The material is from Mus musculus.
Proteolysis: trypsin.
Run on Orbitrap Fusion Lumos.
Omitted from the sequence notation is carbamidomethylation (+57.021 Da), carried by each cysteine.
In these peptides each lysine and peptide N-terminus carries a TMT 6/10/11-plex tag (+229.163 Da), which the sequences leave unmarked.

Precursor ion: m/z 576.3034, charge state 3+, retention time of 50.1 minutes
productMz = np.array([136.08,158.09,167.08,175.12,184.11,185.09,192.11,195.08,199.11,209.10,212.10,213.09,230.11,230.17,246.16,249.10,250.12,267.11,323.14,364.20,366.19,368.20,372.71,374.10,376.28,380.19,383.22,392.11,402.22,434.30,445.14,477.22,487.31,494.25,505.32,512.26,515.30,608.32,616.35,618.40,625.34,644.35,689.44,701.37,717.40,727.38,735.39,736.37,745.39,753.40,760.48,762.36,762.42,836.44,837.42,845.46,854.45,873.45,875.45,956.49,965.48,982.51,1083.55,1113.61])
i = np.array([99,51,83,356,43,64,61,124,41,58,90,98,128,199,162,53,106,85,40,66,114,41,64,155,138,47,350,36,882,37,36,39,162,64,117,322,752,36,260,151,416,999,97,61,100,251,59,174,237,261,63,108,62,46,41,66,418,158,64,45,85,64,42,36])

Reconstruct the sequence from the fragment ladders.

Precursor: m/z 576.3034; charge: 3+; neutral mass: 1725.888 Da.

y series from the C-terminal end, starting value H2O + H+ (19.018):
y1 175.12: +156.10 = R
y2 246.16: +71.04 = A
y3 383.22: +137.06 = H
y4 512.26: +129.04 = E
y5 625.34: +113.08 = L/I
y6 753.40: +128.06 = Q
y7 854.45: +101.05 = T
y8 982.51: +128.06 = Q
y9 1083.55: +101.04 = T
Remainder from the last y ion to MH+: 643.35 = residues left unassigned

The b-ion series, read from the N-terminus, with a start of 1.007 (one proton):
b2 402.22: +401.21 = a gap consistent with D + G, after taking off the terminal +229.16
b3 515.30: +113.08 = L/I
b4 644.35: +129.05 = E
b5 745.39: +101.04 = T
b6 873.45: +128.06 = Q

From these steps alone: [gap 401.21]LETQTQLEHAR. Leu and Ile weigh the same, so both are written L.

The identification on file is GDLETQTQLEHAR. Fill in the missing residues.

The gap of 401.21 is [TMT6plex]-GD, calculated 401.211.
Its calculated mass is 1725.885 Da, and the precursor gives 1725.888.

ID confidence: very strong
Ions assigned: b_4 at 644.35, b_2 at 402.22, b_3 at 515.30, y_7 at 854.45, y_5 at 625.34, y_1 at 175.12, y_3 at 383.22, y_4 at 512.26, y_6 at 753.40, a_4 at 616.35, b_5-H2O at 727.38, b_5 at 745.39, tag ion at 230.17, y_6-NH3 at 736.37, a_3 at 487.31, y_2 at 246.16, b_6 at 873.45, int TQ at 230.11, y_3-NH3 at 366.19, a_5 at 717.40, int TQ-H2O at 212.10, y_8-NH3 at 965.48, int EH at 267.11, a_6 at 845.46, y_4-H2O at 494.25, y_8 at 982.51, y_3^2+ at 192.11, y_6-H2O at 735.39, int HA at 209.10, int EH-H2O at 249.10, y_1-NH3 at 158.09, int LEH at 380.19, y_7-H2O at 836.44, b_7-H2O at 956.49, y_9 at 1083.55, y_7-NH3 at 837.42, y_6-H2O^2+ at 368.20, y_5-NH3 at 608.32